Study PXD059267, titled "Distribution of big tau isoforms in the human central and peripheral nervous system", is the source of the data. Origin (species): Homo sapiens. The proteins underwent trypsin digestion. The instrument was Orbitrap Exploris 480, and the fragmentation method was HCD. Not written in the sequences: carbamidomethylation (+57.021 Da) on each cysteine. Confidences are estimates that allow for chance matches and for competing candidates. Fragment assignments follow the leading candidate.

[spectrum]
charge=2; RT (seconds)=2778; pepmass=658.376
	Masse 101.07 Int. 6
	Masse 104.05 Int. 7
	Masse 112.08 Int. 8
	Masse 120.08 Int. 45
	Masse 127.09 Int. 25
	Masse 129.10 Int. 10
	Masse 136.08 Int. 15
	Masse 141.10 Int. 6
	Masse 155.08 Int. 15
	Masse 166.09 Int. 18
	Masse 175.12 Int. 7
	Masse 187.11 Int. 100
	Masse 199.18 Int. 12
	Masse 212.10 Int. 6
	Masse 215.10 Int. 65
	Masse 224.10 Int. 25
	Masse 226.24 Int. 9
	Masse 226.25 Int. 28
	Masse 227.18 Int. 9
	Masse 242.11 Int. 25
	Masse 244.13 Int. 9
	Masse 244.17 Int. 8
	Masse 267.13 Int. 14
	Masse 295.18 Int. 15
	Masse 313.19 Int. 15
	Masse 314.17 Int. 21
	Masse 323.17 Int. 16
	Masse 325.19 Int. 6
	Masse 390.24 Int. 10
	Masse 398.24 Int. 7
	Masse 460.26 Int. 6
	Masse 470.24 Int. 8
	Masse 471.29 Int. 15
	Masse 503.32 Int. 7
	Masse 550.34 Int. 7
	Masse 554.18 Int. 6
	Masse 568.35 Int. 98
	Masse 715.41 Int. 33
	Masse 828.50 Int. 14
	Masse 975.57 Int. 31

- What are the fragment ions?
  y4 = 471.29, y5 +P = 568.35, y6 +F = 715.41, y7 +I = 828.50, y8 +F = 975.57, b2 +GP = 155.08, b3 +S = 242.11, y1-H2O = 129.10, b3-H2O = 224.10, b4-H2O = 323.17, b5-H2O = 470.24, a2 = 127.09, int(SV) = 187.11, int(PN) = 212.10, int(PNI) = 325.19, immonium F = 120.08

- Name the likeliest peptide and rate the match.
  GPSVFIFPPNIK (0.99)

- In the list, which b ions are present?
  b2 and b3.